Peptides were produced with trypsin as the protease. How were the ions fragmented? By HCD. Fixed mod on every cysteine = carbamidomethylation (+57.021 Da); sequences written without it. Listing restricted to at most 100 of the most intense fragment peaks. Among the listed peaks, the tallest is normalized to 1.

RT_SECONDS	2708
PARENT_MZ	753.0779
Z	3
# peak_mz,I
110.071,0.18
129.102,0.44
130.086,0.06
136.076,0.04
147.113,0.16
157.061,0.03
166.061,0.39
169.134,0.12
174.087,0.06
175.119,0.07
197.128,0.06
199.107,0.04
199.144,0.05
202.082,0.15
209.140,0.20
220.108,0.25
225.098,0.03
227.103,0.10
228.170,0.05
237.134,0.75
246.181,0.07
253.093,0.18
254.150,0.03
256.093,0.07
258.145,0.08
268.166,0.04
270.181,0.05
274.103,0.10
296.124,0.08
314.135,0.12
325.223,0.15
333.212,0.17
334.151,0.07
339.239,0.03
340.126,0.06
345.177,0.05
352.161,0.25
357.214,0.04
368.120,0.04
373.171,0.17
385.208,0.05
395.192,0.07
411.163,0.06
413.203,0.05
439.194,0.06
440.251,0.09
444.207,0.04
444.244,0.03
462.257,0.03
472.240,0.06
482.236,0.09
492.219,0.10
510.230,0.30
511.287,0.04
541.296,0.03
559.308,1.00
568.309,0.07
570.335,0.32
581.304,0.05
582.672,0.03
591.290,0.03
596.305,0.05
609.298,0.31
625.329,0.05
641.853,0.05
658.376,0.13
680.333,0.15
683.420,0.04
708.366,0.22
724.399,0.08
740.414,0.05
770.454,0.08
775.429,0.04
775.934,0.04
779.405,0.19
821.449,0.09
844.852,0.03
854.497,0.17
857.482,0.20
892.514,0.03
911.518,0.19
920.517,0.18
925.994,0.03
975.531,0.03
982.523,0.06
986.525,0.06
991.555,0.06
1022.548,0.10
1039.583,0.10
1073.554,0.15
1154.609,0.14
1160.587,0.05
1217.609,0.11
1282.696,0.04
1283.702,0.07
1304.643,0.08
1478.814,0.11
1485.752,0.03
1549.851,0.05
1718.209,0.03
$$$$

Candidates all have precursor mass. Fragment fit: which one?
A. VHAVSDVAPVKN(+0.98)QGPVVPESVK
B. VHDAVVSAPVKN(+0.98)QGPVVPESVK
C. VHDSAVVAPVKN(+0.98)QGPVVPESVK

Pick C, VHDSAVVAPVKN(+0.98)QGPVVPESVK.

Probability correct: 95%
Fragment matches: 110.071 (Imm-H), 129.102 (y1-H2O), 130.086 (y1-NH3), 147.113 (y1), 169.134 (internal PV-CO), 197.128 (internal PV), 199.107 (internal PE-CO), 199.144 (internal VV), 209.140 (a2), 225.098 (internal HD-CO), 227.103 (internal PE), 228.170 (y2-H2O), 237.134 (b2), 246.181 (y2), 253.093 (internal HD), 254.150 (internal GPV), 256.093 (internal DSA-H2O), 258.145 (internal SAV), 268.166 (internal VAP), 270.181 (internal AVV), 274.103 (internal DSA), 296.124 (internal PES-H2O), 314.135 (internal PES), 325.223 (internal PVK), 333.212 (y3), 334.151 (b3-H2O), 340.126 (internal HDS), 352.161 (b3), 357.214 (internal SAVV), 373.171 (internal DSAV), 411.163 (internal HDSA), 413.203 (internal VPES), 439.194 (b4), 440.251 (internal PVKN(+0.98)), 444.244 (y4-H2O), 462.257 (y4), 482.236 (a5), 492.219 (b5-H2O), 510.230 (b5), 511.287 (y10-H2O²⁺), 541.296 (y5-H2O), 559.308 (y5), 568.309 (internal PVKN(+0.98)Q), 581.304 (a6), 591.290 (b6-H2O), 609.298 (b6), 625.329 (internal PVKN(+0.98)QG), 641.853 (y12²⁺), 658.376 (y6), 708.366 (b7), 740.414 (y7-NH3), 775.429 (y15²⁺), 775.934 (y15²⁺ M+1), 779.405 (b8), 854.497 (y8), 911.518 (y9), 975.531 (b10), 1022.548 (y10-NH3), 1039.583 (y10), 1154.609 (y11), 1282.696 (y12), 1478.814 (y14), 1549.851 (y15)